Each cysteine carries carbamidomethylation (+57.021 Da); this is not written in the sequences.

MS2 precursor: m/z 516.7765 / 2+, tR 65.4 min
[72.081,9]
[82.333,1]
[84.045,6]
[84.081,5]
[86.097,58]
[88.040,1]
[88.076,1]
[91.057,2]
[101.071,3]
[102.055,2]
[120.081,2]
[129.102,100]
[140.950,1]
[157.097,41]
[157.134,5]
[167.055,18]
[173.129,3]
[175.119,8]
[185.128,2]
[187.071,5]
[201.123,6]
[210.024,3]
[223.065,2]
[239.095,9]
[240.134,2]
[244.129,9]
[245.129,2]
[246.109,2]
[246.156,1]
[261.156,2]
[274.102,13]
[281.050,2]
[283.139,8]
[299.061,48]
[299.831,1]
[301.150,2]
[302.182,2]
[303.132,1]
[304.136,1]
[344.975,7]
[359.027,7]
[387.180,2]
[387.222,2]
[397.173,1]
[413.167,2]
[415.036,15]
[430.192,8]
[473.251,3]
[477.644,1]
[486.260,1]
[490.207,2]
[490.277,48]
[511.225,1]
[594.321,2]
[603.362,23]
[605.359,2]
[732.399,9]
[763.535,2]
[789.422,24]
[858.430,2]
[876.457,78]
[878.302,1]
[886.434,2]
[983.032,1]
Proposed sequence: [Carbamyl]-ISGELPFAR
Probability: 0.85
Could also be: none of these 0.15
Mods: carbamylation on the N-terminus | Error: -1.5 ppm | Share of listed intensity explained: 71% | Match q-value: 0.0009 | Protein's organism: Synechocystis sp. | Residues the ladder does not order: P6-F7
Ions assigned: 129.102 = a(1), 876.457 = y(8), 86.097 = L/I immonium, 490.277 = y(4), 157.097 = b(1), 789.422 = y(7), 603.362 = y(5), 274.102 = internal SGE, 244.129 = b(2), 732.399 = y(6), 175.119 = y(1), 283.139 = b(3)-H2O, 430.192 = b(4), 84.045 = E-H2O immonium, 187.071 = internal GE, 473.251 = y(4)-NH3, 120.081 = F immonium, 301.150 = b(3), 858.430 = b(8), 245.129 = internal PF, 302.182 = y(5)(2+), 102.055 = E immonium, 246.156 = y(2)

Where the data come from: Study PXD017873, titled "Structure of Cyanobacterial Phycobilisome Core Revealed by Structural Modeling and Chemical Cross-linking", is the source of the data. The sample was sourced from Synechocystis sp. PCC 6803 substr. GT-S. The study aims to model the structure of the cyanobacterial phycobilisome core and its coupling to the photosystems. Isolated phycobilisome core preparations were cross-linked with an isotope-coded cross-linker, and the cross-links were identified by mass spectrometry. The cross-link restraints were combined with homology modeling. Experimental condition: treatment: BS3 chemical cross-linking. Peptides were produced with trypsin as the protease. What were the spectra measured on? Q Exactive HF.